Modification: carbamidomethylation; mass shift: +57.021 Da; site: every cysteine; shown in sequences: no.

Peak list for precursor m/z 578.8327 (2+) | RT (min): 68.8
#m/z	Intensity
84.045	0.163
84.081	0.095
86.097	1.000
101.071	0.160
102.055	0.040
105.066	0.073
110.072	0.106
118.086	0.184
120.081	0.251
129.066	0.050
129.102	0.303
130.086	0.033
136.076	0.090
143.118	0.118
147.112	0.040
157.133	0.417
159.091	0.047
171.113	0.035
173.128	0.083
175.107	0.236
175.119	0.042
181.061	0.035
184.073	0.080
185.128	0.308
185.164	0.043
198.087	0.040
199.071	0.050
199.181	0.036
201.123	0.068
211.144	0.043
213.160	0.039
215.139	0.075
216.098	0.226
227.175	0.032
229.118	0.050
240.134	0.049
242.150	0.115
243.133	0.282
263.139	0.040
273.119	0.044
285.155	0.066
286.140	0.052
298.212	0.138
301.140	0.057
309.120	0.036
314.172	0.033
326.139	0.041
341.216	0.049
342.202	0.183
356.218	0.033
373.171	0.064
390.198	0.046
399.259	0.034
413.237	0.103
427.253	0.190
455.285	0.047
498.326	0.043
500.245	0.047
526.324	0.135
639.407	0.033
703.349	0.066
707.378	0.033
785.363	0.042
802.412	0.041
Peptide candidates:
#1 AILEVLQSQGV (prob. 99%)
PTMs: none
Elemental formula: C51H89N13O17
Calculated mass: 1155.6499 Da
Mass error: +0.8 ppm
Matched intensity: 69%
Bond coverage: 8 of 10
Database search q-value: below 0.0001
Source protein: Triokinase and FMN cyclase (TKFC, A0AC11BKL8)
Protein positions: 568-578
Order not shown by the fragments: A1-I2, S8-Q9
Peak annotations: y1 at 118.09, y2 at 175.11, y4 at 390.20, b2 at 185.13, b3 at 298.21, b4 at 427.25, b5 at 526.32, b6 at 639.41, y3-H2O at 285.16, y3-NH3 at 286.14, y4-NH3 at 373.17, y5-H2O at 500.25, a2 at 157.13, a4 at 399.26, a5 at 498.33, internal VL-CO at 185.16, internal QS-H2O at 198.09, internal IL-CO at 199.18, internal EV-CO at 201.12, internal VL at 213.16, internal LE-CO at 215.14, internal QS at 216.10, internal IL at 227.18, internal EV at 229.12, internal LQ at 242.15, internal LE at 243.13, internal SQG at 273.12, internal VLQ at 341.22, internal LEV at 342.20, internal ILE at 356.22, internal ILEV at 455.29, imm E-H2O at 84.05, imm L/I at 86.10, imm Q at 101.07, imm E at 102.06

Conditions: The sample was sourced from Ovis aries. Cleaved with trypsin. Spectra from Q Exactive Plus.